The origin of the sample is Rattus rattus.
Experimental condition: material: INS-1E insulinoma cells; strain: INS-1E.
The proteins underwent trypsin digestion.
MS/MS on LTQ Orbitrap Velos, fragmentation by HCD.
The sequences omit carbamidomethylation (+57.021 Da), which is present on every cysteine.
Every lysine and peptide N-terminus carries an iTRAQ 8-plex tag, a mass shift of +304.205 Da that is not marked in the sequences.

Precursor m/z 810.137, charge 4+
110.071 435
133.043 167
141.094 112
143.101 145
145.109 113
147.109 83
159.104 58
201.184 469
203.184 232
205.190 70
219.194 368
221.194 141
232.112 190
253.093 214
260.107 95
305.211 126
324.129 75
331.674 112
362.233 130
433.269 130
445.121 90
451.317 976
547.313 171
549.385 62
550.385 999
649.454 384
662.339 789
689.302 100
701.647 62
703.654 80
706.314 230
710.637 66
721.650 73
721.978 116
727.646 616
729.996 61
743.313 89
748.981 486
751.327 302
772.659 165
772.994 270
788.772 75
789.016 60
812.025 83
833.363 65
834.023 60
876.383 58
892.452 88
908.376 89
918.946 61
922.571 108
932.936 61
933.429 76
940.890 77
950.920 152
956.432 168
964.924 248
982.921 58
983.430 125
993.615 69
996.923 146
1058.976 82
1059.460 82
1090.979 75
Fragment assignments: 110.071: immonium H | 133.043: immonium C(cam) | 232.112: internal CV-CO | 253.093: internal HD | 260.107: internal CV | 305.211: whole tag | 324.129: internal HDA | 362.233: b1 | 433.269: b2 | 451.317: y1 | 547.313: b3 | 550.385: y2 | 649.454: y3 | 662.339: b4 | 710.637: b15+++ | 748.981: b16+++ | 772.659: b17+++ | 772.994: b17+++ M+1 | 892.452: b6-CH4SO | 922.571: y5 | 996.923: b14++
Best match: GANDFM[Oxidation]CDEM[Oxidation]ERSLHDALCVVK
Confidence: very strong, 99%
Other contenders: n/a
PTMs: oxidation on M6 and oxidation on M10; Formula: C120[13C]14H217N37[15N]2O45S4; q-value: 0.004; Observed mass: 3236.519 Da; Order not shown by the fragments: F5-L14, L18-C19